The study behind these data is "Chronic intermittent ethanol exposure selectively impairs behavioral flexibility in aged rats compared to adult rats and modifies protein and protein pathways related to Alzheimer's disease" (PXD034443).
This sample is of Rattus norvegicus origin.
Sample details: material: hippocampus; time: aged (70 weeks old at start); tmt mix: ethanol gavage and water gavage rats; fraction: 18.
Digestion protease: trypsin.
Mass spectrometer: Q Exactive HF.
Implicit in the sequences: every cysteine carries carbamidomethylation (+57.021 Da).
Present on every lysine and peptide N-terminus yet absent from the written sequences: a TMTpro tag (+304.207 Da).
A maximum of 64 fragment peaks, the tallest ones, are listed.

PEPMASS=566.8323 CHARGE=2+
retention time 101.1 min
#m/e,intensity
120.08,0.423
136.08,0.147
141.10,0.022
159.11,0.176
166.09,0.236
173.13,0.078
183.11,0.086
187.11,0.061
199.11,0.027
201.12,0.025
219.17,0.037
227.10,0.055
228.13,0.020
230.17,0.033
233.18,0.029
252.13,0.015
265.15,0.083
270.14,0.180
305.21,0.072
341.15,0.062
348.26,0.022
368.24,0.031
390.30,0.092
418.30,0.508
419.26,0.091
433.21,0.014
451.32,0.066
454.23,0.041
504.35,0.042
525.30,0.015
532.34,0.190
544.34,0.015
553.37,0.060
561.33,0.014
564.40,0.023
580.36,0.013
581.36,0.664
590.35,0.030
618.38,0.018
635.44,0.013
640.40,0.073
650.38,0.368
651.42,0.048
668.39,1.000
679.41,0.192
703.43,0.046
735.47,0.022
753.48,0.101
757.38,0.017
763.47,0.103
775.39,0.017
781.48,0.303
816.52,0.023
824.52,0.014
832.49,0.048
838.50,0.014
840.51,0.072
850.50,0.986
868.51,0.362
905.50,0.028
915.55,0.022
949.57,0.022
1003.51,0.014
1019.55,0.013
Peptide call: LYSLSVF - medium, 70%; alternatively IYSISVF - very low, 25%
These differ only by I and L, which have the same mass.
Neutral mass: 1131.650 Da
Fragment ions, assuming the first: 668.39 -> b3; 850.50 -> b5-H2O; 581.36 -> b2; 418.30 -> b1; 120.08 -> Imm-F; 650.38 -> b3-H2O; 868.51 -> b5; 781.48 -> b4; 166.09 -> y1; 159.11 -> internal SV-CO; 136.08 -> Imm-Y; 763.47 -> b4-H2O; 753.48 -> a4; 390.30 -> a1; 183.11 -> internal SL-H2O; 265.15 -> y2; 173.13 -> internal SL-CO; 640.40 -> a3; 840.51 -> a5; 305.21 -> tag ion; 187.11 -> internal SV; 553.37 -> a2; 201.12 -> internal SL; 949.57 -> b6-H2O